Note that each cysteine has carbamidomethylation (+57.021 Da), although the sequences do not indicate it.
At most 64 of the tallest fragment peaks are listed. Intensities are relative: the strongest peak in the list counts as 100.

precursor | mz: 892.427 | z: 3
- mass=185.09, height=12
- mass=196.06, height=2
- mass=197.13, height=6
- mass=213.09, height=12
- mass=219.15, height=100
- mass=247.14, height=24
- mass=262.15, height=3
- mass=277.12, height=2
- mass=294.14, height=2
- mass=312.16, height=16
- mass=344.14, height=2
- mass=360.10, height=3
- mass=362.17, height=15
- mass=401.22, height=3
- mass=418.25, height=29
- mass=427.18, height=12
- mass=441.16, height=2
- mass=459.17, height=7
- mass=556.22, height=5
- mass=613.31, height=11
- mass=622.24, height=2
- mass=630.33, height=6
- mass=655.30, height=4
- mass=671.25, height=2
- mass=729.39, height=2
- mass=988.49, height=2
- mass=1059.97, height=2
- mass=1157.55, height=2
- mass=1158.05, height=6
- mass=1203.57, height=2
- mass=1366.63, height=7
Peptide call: FVDPVDDEVYLYSQFEVPDSRR 60% / none of these 40%
Assignments: 418.25 = y_3; 630.33 = y_5; 729.39 = y_6; 1157.55 = y_19++; 247.14 = b_2; 362.17 = b_3; 401.22 = y_3-NH3; 613.31 = y_5-NH3; 988.49 = y_8-NH3; 1203.57 = y_10-NH3; 1366.63 = y_11-NH3; 655.30 = b_6-H2O; 219.15 = a_2; 185.09 = internal-DP-CO; 197.13 = internal-PV; 213.09 = internal-DP; 277.12 = internal-FE; 312.16 = internal-VDP; 344.14 = internal-DEV; 360.10 = internal-DDE; 427.18 = internal-DPVD; 459.17 = internal-VDDE; 1158.05 = y_19++ isotope

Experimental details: organism=Microbacterium sp. LEw-1055. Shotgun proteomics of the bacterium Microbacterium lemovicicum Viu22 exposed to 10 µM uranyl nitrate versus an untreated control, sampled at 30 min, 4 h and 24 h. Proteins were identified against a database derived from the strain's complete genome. The sample: strain: Viu22. Enzyme: trypsin. Mass spectrometer used: Q Exactive HF.